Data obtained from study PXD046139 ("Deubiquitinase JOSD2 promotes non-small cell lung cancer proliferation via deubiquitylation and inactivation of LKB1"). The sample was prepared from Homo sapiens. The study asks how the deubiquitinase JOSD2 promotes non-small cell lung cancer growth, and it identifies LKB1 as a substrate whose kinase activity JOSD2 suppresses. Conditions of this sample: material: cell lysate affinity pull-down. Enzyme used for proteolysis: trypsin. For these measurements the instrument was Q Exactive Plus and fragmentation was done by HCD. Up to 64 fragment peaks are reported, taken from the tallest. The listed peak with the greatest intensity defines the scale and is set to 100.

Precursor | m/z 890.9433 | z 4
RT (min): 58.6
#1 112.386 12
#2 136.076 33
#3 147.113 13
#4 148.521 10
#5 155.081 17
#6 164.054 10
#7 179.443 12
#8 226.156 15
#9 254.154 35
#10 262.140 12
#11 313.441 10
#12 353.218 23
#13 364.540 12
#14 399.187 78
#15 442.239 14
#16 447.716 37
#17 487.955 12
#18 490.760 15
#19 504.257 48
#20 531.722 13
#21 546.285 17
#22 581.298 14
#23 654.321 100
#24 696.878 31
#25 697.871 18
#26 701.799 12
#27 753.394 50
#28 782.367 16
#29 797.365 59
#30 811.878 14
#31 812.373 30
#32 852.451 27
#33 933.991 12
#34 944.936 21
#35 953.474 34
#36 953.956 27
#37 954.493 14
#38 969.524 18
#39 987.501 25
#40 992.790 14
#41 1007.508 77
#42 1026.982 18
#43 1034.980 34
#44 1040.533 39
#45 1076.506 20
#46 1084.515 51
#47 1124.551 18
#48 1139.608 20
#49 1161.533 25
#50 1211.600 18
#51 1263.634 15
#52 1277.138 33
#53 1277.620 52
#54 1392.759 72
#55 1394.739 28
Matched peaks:
147.113  y1
442.239  y4
654.321  y6
753.394  y7
852.451  y8
1040.533  y10
1139.608  y11
1392.759  y14
696.878  y14^2+
969.524  y19^2+
1277.138  y25^2+
797.365  b6
399.187  b6^2+
447.716  b7^2+
1007.508  b8
504.257  b8^2+
581.298  b10^2+
811.878  b14^2+
1034.980  b18^2+
1084.515  b19^2+
1161.533  b21^2+
944.936  b17-NH3^2+
155.081  int PG
353.218  int VPGV
136.076  imm Y
812.373  b14^2+ 13C
Shortlist:
  RPHDYQPLPGMSENPSVYVPGVVSTVVPDSAHK with an M+1 precursor	85%
Elemental formula: C158H243N43O49S | Calculated mass: 3558.7566 Da | Cleavages seen: 15 of 32 | From protein: Splicing factor U2AF 65 kDa subunit (U2AF2, P26368) | Residues: 228-260 | Order not shown by the fragments: R1-Q6, P9-G10, M11-N14, P15-Y18, P20-G21, S24-T25, P28-D29, S30-H32